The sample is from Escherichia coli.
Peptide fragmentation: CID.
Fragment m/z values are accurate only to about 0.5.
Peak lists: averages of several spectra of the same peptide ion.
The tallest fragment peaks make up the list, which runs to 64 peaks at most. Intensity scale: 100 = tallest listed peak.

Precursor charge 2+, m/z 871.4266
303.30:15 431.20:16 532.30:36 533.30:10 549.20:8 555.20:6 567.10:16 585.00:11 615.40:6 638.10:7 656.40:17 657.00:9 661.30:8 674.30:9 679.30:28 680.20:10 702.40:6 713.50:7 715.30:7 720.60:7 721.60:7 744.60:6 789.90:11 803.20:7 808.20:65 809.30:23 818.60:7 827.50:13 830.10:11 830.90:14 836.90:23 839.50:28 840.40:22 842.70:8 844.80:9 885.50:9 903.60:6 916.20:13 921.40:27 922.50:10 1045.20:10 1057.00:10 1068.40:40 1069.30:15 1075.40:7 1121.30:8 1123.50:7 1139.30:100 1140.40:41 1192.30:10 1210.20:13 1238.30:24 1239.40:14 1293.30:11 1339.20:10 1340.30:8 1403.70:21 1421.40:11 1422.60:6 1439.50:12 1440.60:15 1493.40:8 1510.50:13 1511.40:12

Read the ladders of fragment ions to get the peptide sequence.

The precursor sits at m/z 871.4266 with charge 2+, so the neutral mass is 1740.839 Da.

y series, read from the C-terminus, starting from water plus a proton (19.018):
y? 303.30: +284.28 = a mass that would fit F + H, or H + M(+15.99), or K/Q + R
y? 431.20: +127.90 = K/Q
y? 532.30: +101.10 = T
y? 679.30: +147.00 = maybe F, or M(+15.99)
y? 808.20: +128.90 = E
y? 921.40: +113.20 = L/I
y? 1068.40: +147.00 = maybe F, or M(+15.99)
y? 1139.30: +70.90 = A
y? 1238.30: +99.00 = V
y? 1440.60: +202.30 = a mass that would fit A + M, or C + V, or D + S, or T + T
What remains between the final y ion and the whole peptide (MH+)? 301.25 = a mass that would fit D + W

Start at 1.007 (a proton) and follow the b series from the N-terminus:
b? 674.30: +673.29 = an unresolved gap
b? 1439.50: +765.20 = an unresolved gap
b? 1510.50: +71.00 = A
Spacing between the final b ion and MH+ minus water: 213.34 = a mass that would fit G + R, or N + V

Reading, N- to C-terminus: {301.25}{202.30}VA{147.00}LE{147.00}T(K/Q)A{213.34} (unresolved stretches are given as masses). Each L may be isoleucine.

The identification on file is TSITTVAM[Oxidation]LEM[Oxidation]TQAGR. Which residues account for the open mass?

TSI accounts for the 301.25 gap (calc. 301.164).
TT accounts for the 202.30 gap (calc. 202.095).
M[Oxidation] accounts for the 147.00 gap (calc. 147.035).
M[Oxidation] accounts for the 147.00 gap (calc. 147.035).
GR accounts for the 213.34 gap (calc. 213.123).
The peptide's calculated mass is 1740.839 Da.

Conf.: very strong, 99%
Annotated peaks: 303.30 y3; 431.20 y4; 532.30 y5; 533.30 y5 isotope; 656.40 b7-H2O; 661.30 y6-H2O or y12-H2O++; 674.30 b7; 679.30 y6; 680.20 y6 isotope; 803.20 b8-H2O; 808.20 y7; 809.30 y7 isotope; 921.40 y8; 922.50 y8 isotope; 1068.40 y9; 1069.30 y9 isotope; 1121.30 y10-H2O; 1139.30 y10; 1140.40 y10 isotope; 1238.30 y11; 1239.40 y11 isotope; 1439.50 b13; 1440.60 y13; 1510.50 b14; 1511.40 b14 isotope